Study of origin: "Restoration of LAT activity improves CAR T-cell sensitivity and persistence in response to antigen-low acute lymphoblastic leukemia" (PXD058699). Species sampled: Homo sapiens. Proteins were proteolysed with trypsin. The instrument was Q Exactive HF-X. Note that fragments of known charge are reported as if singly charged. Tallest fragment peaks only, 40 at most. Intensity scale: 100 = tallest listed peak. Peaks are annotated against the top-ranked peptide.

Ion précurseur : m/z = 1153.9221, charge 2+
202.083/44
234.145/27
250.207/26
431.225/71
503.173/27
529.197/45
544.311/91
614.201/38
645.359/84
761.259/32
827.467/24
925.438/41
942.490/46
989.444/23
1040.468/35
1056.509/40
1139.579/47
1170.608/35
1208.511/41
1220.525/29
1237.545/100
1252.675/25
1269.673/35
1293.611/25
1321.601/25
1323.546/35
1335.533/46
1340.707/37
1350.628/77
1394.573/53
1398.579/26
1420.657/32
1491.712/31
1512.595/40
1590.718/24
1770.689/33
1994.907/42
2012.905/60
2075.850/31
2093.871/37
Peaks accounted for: 234.145 (y2 +SK), 529.197 (y4 +S[Phospho]Q), 202.083 (b2 +NS), 503.173 (b5 +ADD), 761.259 (b7 +EE), 431.225 (y4-H3PO4), 544.311 (y5-H3PO4), 645.359 (y6-H3PO4), 925.438 (y8-H3PO4), 1040.468 (y9-H3PO4), 1335.533 (y11-H3PO4), 614.201 (b6-H2O)
Matches: {"NSADDEELT[Phospho]NDS[Phospho]LTLS[Phospho]QSK": "75%", "NSADDEELT[Phospho]NDS[Phospho]LTLSQS[Phospho]K": "20%"}
Positional isomers that this scan does not fully resolve.
From protein: PHD finger protein 14 (PHF14, O94880) | Organism: Homo sapiens | Observed mass: 2305.830 Da